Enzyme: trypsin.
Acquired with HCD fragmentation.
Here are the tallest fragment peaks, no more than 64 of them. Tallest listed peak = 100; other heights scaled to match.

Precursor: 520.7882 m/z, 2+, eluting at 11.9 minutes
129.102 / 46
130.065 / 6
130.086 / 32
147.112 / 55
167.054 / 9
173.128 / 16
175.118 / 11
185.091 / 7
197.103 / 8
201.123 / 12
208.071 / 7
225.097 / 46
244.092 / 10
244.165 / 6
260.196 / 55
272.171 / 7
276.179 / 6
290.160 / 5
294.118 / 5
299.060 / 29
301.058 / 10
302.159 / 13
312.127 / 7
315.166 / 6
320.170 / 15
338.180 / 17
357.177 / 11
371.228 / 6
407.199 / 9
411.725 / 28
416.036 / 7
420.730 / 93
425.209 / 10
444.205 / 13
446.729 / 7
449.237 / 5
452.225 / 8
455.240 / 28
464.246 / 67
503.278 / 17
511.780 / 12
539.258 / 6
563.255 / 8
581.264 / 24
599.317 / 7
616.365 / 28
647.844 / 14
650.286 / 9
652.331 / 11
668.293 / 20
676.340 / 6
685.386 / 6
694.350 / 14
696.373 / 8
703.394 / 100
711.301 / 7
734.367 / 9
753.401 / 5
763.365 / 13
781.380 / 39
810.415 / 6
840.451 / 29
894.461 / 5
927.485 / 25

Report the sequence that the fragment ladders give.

The precursor at m/z 520.7882, charge 2+, has a neutral mass of 1039.562 Da.

y-ion ladder, read starting at the C-terminus, from H2O plus a proton (19.018):
y1 147.112: +128.094 = K
y2 260.196: +113.084 = L/I
y4 503.278: +243.082 = maybe D + Q, or E + N, or G + W; order not shown
y5 616.365: +113.087 = L/I
y6 703.394: +87.029 = S
y7 840.451: +137.057 = H
y8 927.485: +87.034 = S
Subtracting the last y ion from MH+: 113.08 = L/I

b series, N-terminal residue first, counted from a proton (1.007):
b2 201.123: +200.116 = maybe L/I + S, or T + V; order not shown
b3 338.180: +137.057 = H
b4 425.209: +87.029 = S
b6 652.331: +227.122 = maybe A + R, or L/I + N, or Q + V; order not shown
b7 781.380: +129.049 = E
b8 894.461: +113.081 = L/I
Step from the last b ion to MH+ less water: 128.10 = K

Joining the ladders at b 652.331 and y 503.278: 114.03 = N

Sequence matched: ISHSLNELK (theoretical mass 1039.566 Da). These steps cannot tell L from I.

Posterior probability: 99%
Matched peaks: 147.112 is y1; 260.196 is y2; 503.278 is y4; 616.365 is y5; 703.394 is y6; 840.451 is y7; 420.730 is y7^2+; 927.485 is y8; 464.246 is y8^2+; 201.123 is b2; 338.180 is b3; 425.209 is b4; 652.331 is b6; 781.380 is b7; 894.461 is b8; 129.102 is y1-H2O; 130.086 is y1-NH3; 371.228 is y3-H2O; 685.386 is y6-H2O; 411.725 is y7-H2O^2+; 455.240 is y8-H2O^2+; 320.170 is b3-H2O; 407.199 is b4-H2O; 763.365 is b7-H2O; 173.128 is a2; 511.780 is parent-H2O^2+; 197.103 is SH-CO internal; 225.097 is SH internal; 244.092 is NE internal; 294.118 is SHS-H2O internal; 312.127 is SHS internal; 315.166 is SLN internal; 357.177 is LNE internal; 444.205 is SLNE internal; 452.225 is HSLN internal